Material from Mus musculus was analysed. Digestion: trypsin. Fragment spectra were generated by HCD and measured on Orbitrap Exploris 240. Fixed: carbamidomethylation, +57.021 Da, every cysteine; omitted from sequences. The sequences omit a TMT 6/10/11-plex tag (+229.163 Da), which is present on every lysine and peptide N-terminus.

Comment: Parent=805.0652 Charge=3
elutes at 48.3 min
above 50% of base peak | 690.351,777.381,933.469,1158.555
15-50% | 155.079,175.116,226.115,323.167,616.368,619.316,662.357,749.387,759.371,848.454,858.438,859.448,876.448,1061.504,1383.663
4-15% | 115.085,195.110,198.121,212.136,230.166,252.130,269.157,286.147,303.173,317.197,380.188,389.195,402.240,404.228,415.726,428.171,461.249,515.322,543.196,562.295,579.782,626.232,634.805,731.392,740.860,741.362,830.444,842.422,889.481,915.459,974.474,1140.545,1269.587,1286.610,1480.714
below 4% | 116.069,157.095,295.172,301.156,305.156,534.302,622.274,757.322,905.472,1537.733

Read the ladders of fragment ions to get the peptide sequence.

From precursor m/z 805.0652 and charge 3+, the neutral mass comes to 2412.174 Da.

Series: y; read from: C-terminus; start: water plus a proton (19.018):
y1 175.116: +156.098 = R
y2 303.173: +128.057 = Q
y3 402.240: +99.067 = V
y4 515.322: +113.082 = L/I
y5 616.368: +101.046 = T
y6 731.392: +115.024 = D
y7 859.448: +128.056 = Q
y8 974.474: +115.026 = D
y9 1061.504: +87.030 = S
y10 1158.555: +97.051 = P
y11 1286.610: +128.055 = Q
y12 1383.663: +97.053 = P
y13 1480.714: +97.051 = P
y14 1537.733: +57.019 = G
From: last y ion; to: whole peptide (MH+); difference: 875.45 = a gap that this step does not resolve

b ions, from the N-terminus, starting at a proton (1.007):
b1 317.197: +316.190 = S with the terminal +229.16
b2 404.228: +87.031 = S
b3 461.249: +57.021 = G
b4 562.295: +101.046 = T
b5 619.316: +57.021 = G
b6 690.351: +71.035 = A
b7 777.381: +87.030 = S
b8 876.448: +99.067 = V
b9 933.469: +57.021 = G

For the matched peptide, SSGTGASVGPPQPSDQDTLVQR, the calculated mass is 2412.208 Da. The masses do not tell L from I, so that choice is not read from the ladders.

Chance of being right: 0.99
Matched peaks: 777.381 b7 | 1158.555 y10 | 933.469 b9 | 690.351 b6 | 759.371 b7-H2O | 616.368 y5 | 1383.663 y12 | 859.448 y7 | 619.316 b5 | 876.448 b8 | 155.079 int. GP | 749.387 a7 | 323.167 int. PPQ | 848.454 a8 | 662.357 a6 | 226.115 int. PQ | 175.116 y1 | 858.438 b8-H2O | 1061.504 y9 | 741.362 y13++ iso1 | 380.188 int. GPPQ | 740.860 y13++ | 562.295 b4 | 1269.587 y11-NH3 | 230.166 intact tag | 974.474 y8 | 303.173 y2 | 731.392 y6 | 402.240 y3 | 1140.545 y10-H2O | 543.196 int. PSDQD | 579.782 y10++ | 515.322 y4 | 317.197 b1 | 252.130 int. GPP | 842.422 y7-NH3 | 461.249 b3 | 198.121 int. PQ-CO | 915.459 b9-H2O | 286.147 y2-NH3 | 634.805 y11-H2O++ | 1480.714 y13 | 428.171 int. QPSD | 195.110 int. PP | 404.228 b2 | 1286.610 y11 | 534.302 a4 | 1537.733 y14 | 905.472 a9 | 622.274 int. PPQPSD | 157.095 int. VG